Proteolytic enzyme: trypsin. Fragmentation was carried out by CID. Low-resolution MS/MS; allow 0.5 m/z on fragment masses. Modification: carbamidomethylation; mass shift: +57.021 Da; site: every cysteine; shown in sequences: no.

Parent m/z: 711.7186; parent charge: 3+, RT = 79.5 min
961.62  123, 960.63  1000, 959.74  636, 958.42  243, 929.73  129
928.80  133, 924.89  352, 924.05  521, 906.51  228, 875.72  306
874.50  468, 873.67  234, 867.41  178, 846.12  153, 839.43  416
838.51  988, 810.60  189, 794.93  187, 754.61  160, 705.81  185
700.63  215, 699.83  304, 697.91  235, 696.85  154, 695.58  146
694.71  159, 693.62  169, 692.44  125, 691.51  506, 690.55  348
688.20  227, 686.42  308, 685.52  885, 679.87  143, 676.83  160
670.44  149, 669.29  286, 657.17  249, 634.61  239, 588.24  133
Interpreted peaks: 958.42: y9, 697.91: y13²⁺, 838.51: y16²⁺ +GD[+21.9819]S, 588.24: b12²⁺
Proposed sequence: LTATAGDSPLLIGADNVLELK with a sodium ion in place of a proton (+21.982 Da) (unlocalised)
Reliability: 30%